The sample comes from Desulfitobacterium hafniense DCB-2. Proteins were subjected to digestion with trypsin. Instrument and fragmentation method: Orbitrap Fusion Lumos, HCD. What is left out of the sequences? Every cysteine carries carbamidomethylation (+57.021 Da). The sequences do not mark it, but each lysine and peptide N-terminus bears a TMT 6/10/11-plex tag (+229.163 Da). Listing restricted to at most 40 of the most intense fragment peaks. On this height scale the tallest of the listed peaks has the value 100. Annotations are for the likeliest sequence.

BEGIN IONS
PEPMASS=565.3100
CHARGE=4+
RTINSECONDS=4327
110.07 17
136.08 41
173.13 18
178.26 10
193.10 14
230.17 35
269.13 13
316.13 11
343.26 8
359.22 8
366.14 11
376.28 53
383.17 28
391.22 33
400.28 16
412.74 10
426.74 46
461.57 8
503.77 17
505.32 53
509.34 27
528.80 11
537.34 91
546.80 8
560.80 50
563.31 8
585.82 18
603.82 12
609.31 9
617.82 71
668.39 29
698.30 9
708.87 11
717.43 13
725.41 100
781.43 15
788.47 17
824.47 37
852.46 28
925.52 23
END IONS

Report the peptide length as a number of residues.
The peptide is 17 residues long.

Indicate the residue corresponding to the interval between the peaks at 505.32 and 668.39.
That is a gap of 163.07, so it matches tyrosine (Y) (residue mass 163.06).

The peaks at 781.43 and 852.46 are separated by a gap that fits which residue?
The residue matching the gap of 71.03 is alanine (A), residue mass 71.04.

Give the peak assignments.
376.28  y1 +K
505.32  y2 +E
668.39  y3 +Y
725.41  y4 +G
824.47  y5 +V
412.74  y5++
925.52  y6 +T
343.26  b1 +L
400.28  b2 +G
537.34  b3 +H
781.43  b5 +PM[+15.9949]
391.22  b5++
852.46  b6 +A
426.74  b6++
503.77  b8++ +PG
560.80  b9++ +N
617.82  b10++ +N
717.43  b5-CH4SO
788.47  b6-CH4SO
609.31  b10-NH3++
708.87  b12-H2O++
509.34  a3
269.13  PGN internal
316.13  PM[+15.9949]A internal
383.17  PGNN internal
110.07  immonium H
136.08  immonium Y
230.17  whole tag

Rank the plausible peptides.
LGHPM[+15.9949]APGNNVTVGYEK
Posterior probability: 0.99

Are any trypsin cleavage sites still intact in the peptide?
No missed sites.

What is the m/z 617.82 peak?
Assignment for m/z 617.82: b10++, i.e. the first 10 residues (LGHPMAPGNN), charge 2+.

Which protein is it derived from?
TRAP dicarboxylate transporter, DctP subunit (Dhaf_0368, B8G1R2), residues 40 to 56.